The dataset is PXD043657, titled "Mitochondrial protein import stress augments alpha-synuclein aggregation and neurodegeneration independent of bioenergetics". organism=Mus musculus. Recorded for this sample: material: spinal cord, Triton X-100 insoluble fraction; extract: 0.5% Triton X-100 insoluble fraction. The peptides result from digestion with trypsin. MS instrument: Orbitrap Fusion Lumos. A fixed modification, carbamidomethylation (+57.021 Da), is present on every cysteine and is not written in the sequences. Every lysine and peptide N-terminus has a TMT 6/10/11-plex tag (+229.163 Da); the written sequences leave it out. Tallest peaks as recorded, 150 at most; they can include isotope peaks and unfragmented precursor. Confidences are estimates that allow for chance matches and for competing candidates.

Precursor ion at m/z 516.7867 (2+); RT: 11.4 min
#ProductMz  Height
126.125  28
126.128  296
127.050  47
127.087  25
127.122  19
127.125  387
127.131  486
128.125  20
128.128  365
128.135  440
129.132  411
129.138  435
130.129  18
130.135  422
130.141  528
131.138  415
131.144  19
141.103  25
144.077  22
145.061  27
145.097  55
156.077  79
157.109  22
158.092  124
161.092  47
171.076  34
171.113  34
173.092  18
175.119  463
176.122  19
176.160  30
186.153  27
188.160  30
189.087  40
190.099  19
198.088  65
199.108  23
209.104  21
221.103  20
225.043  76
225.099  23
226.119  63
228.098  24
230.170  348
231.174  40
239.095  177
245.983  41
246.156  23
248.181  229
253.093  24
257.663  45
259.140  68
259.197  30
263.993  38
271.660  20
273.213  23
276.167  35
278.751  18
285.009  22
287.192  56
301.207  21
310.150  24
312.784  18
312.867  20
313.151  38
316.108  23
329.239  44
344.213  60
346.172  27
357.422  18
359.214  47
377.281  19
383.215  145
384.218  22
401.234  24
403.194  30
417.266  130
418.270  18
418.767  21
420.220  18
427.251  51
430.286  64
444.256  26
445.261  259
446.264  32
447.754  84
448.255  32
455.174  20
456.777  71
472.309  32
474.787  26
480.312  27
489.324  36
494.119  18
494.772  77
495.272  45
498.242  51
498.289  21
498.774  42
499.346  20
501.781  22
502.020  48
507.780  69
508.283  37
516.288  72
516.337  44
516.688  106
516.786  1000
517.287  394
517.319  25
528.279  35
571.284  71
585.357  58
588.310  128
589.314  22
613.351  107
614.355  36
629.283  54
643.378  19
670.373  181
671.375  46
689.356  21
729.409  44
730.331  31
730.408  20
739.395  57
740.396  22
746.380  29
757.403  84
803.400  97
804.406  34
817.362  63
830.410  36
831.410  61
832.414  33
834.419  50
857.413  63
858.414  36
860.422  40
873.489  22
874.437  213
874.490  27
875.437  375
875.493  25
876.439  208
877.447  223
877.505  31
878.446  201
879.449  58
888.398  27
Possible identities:
  GGTPAGSTR 0.99
Mods: only the fixed ones | Molecular formula: C39[13C]4H74N13[15N]O15 | Error: +2.5 ppm | Matched intensity: 63% | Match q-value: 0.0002 | From protein: Dihydropyrimidinase-related protein 3 (Dpysl3, Q62188) | Location: 512-520 | Protein's organism: Mus musculus | Precursor neutral mass: 1031.559 Da | Order not shown by the fragments: P4-A5
Interpreted peaks: 126.125 -> reporter ion | 126.128 -> reporter ion | 127.122 -> reporter ion | 127.125 -> reporter ion | 127.131 -> reporter ion | 128.125 -> reporter ion | 128.128 -> reporter ion | 128.135 -> reporter ion | 129.132 -> reporter ion | 129.138 -> reporter ion | 130.129 -> reporter ion | 130.135 -> reporter ion | 130.141 -> reporter ion | 131.138 -> reporter ion | 131.144 -> reporter ion | 157.109 -> y_1-H2O | 158.092 -> y_1-NH3 | 175.119 -> y_1 | 176.122 -> y_1 M+1 | 226.119 -> int. PAG | 230.170 -> whole tag | 231.174 -> whole tag M+1 | 259.140 -> y_2-NH3 | 259.197 -> a_1 | 276.167 -> y_2 | 287.192 -> b_1 | 313.151 -> int. PAGS | 344.213 -> b_2 | 346.172 -> y_3-NH3 | 403.194 -> y_4-NH3 | 417.266 -> a_3 | 418.270 -> a_3 M+1 | 420.220 -> y_4 | 427.251 -> b_3-H2O | 445.261 -> b_3 | 446.264 -> b_3 M+1 | 507.780 -> precursor-H2O(2+) | 508.283 -> precursor-H2O(2+) M+1 | 516.786 -> precursor(2+) | 517.287 -> precursor(2+) M+1 | 571.284 -> y_6-NH3 | 585.357 -> a_5 | 588.310 -> y_6 | 589.314 -> y_6 M+1 | 613.351 -> b_5 | 614.355 -> b_5 M+1 | 670.373 -> b_6 | 671.375 -> b_6 M+1 | 689.356 -> y_7 | 729.409 -> a_7 | 730.408 -> a_7 M+1 | 739.395 -> b_7-H2O | 740.396 -> b_7-H2O M+1 | 746.380 -> y_8 | 757.403 -> b_7